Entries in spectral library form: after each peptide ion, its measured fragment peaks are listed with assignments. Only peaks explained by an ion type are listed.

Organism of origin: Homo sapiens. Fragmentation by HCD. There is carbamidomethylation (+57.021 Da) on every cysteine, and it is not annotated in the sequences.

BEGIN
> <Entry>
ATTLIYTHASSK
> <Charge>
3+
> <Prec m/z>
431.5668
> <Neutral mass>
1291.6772
       m/z     I(rel)      label
================================
   187.144       1000 int. TL-CO
   793.384        698         y7
   630.322        440         y6
   906.469        408         y8
   215.140        402    int. TL
   129.103        364     y1-H2O
   145.098        308         a2
   110.072        281     imm. H
   529.272        267         y5
   453.738        252       y8++
   136.076        240     imm. Y
   392.214        240         y4
   397.195        225       y7++
   173.092        197         b2
   130.087        191     y1-NH3
   199.181        177 int. LI-CO
   249.161        159 int. IY-CO
   256.130        147     b3-H2O
   147.113        143         y1
   321.178        132         y3
   155.081        130     b2-H2O
   510.282         91       y9++
   775.376         90     y7-H2O
   227.176         82    int. LI
   265.141         79       y5++
   209.103         79    int. HA
   277.154         70    int. IY
   239.115         70    int. TH
   185.093         66 int. TT-H2O
   203.103         59    int. TT
   473.215         41  int. YTHA
   560.805         36      y10++
   234.145         35         y2
END
Confidence: 99%

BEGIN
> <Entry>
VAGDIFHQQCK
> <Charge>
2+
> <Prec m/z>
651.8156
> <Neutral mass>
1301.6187
       m/z     I(rel)      label
================================
   171.113       1000         b2
   602.281        855      y10++
   847.389        848         y6
   700.319        842         y5
   143.118        771         a2
   343.161        643         b4
  1132.512        618         y9
   566.766        610       y9++
   129.102        513     y1-H2O
   307.143        479         y2
   147.113        474         y1
   563.260        405         y4
  1203.545        364        y10
   357.177        310  int. AGDI
   546.233        288     y4-NH3
   130.086        260     y1-NH3
   244.093        256   int. AGD
   110.072        245     imm. H
   960.463        228         y7
   480.736        139       y7++
   435.200        135         y3
   286.138        117   int. GDI
  1075.492        117         y8
   120.081        112     imm. F
   643.296        109 prec-NH3++
   712.374        101         a7
   558.257         98   y9-NH3++
   545.250         97     y4-H2O
   418.177         94     y3-NH3
   228.134         92         b3
   740.368         85         b7
   996.493         82         b9
   101.071         77     imm. Q
   350.663         72       y5++
END
Confidence: 99%